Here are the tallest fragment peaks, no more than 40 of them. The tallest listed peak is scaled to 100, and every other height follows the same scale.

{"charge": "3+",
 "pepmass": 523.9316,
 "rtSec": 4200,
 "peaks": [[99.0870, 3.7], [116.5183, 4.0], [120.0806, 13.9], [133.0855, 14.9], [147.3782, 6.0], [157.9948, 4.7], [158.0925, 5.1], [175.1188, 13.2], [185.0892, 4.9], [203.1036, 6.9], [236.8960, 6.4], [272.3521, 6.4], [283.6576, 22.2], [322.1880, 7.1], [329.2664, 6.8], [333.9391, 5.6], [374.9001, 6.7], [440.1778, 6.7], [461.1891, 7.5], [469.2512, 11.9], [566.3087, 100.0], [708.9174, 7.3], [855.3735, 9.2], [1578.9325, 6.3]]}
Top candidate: TTEELTESIPFFR, probability 99%
PTMs: none; Calculated mass: 1568.7722 Da; Precursor error: +0.5 ppm; Explained intensity: 67%; Bonds covered: 6 of 12; Residues whose order the peaks leave open: L5-I9
Fragment matches:
120.0806 imm. F
158.0925 y1-17
175.1188 y1
185.0892 b2-18
203.1036 b2
283.6576 y4^2
322.1880 y2
461.1891 b4
469.2512 y3
566.3087 y4

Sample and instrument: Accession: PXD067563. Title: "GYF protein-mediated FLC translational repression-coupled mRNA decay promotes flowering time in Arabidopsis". The sample was taken from Arabidopsis thaliana. Conditions of this sample: material: seedlings; time: 1 week old; genotype: gyf-1 complemented with pGYF1-GYF1-GFP; treatment: GFP-Trap pull-down; extract: GFP-Trap immunoprecipitate, on-bead digest. Digestion of the proteins employed trypsin. Instrument = Orbitrap Eclipse; fragmentation = HCD.